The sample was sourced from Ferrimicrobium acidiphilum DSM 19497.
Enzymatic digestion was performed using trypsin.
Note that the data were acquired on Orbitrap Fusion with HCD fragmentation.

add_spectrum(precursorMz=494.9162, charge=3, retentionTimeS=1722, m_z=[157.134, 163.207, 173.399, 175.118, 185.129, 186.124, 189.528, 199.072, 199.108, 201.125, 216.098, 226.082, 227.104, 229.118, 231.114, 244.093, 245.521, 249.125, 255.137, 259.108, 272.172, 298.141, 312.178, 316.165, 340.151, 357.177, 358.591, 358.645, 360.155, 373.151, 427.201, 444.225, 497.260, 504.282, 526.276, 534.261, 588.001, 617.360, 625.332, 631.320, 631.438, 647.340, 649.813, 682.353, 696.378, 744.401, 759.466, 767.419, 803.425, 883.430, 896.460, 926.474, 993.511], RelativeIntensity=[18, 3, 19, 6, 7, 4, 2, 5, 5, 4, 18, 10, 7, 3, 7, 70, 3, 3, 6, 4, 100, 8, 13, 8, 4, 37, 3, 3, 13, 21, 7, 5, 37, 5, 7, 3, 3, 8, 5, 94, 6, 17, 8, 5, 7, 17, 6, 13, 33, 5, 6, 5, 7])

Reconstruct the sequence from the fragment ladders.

Neutral precursor mass: 1481.727 Da, from m/z 494.9162 at charge 3+.

y ions read from the C-terminal end; the starting point is water plus a proton (19.018):
y1 175.118: +156.100 = R
y2 312.178: +137.060 = H
y3 427.201: +115.023 = D
y4 526.276: +99.075 = V
y5 625.332: +99.056 = V
y6 696.378: +71.046 = A
y7 767.419: +71.041 = A
y8 896.460: +129.041 = E
y9 993.511: +97.051 = P
Interval from the last y ion to the full peptide (MH+): 489.22 = a gap, left open

Putting the steps together: {489.22}PEAAVVDHR. This is not a full sequence.

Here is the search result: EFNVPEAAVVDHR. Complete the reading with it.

489.22 = EFNV (calculated 489.222)
Calculated mass 1481.726 Da; observed 1481.727 Da.

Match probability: 99%
Identified fragments: y1 175.12, a2 249.13, b2-H2O 259.11, y2 312.18, b3-H2O 373.15, y3 427.20, y9(2+) 497.26, y4 526.28, y5 625.33, y6 696.38, y7 767.42, y8 896.46, y9 993.51